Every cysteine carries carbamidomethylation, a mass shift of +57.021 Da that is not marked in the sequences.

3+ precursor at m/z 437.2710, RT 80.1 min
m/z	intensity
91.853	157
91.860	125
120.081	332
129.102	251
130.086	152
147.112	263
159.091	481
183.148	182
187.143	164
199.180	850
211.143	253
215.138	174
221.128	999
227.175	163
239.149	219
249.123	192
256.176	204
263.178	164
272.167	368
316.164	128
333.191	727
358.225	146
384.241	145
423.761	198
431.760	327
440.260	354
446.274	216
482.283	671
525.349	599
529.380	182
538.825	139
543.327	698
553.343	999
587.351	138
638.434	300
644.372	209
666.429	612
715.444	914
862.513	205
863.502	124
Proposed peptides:
1. VRPSLLTPLWK	near certain, 99%
Calculated mass: 1308.7918 Da; Precursor mass error: -0.5 ppm; Protein: 5-demethoxyubiquinone hydroxylase, mitochondrial (CAT5, P41735); Location: 111-121; Species: Saccharomyces cerevisiae; Observed mass: 1308.791 Da; Residues the ladder does not order: V1-R2, P3-S4
Fragment ions: y1 147.112; y2 333.191; y3 446.274; y4 543.327; y4(2+) 272.167; y5 644.372; b2 256.176; b4 440.260; b5 553.343; b6 666.429; b7(2+) 384.241; y1-H2O 129.102; y1-NH3 130.086; y2-NH3 316.164; b2-NH3 239.149; b2-NH3(2+) 120.081; b8-H2O(2+) 423.761; a5 525.349; a6 638.434; PL-CO internal 183.148; LT-CO internal 187.143; LL-CO internal 199.180; PL internal 211.143; LT internal 215.138; LL internal 227.175; imm(W) 159.091

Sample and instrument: Material from Saccharomyces cerevisiae was analysed. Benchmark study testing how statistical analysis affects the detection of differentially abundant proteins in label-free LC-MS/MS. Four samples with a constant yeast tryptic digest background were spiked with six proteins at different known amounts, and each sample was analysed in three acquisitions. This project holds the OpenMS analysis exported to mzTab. Conditions of this sample: strain: S288c (ATCC 204508); material: tryptic digest of whole cells with spiked-in protein digests; spike-in mixture: sample 1. Digestion of the proteins employed trypsin. Instrument: Q Exactive; fragmentation: HCD.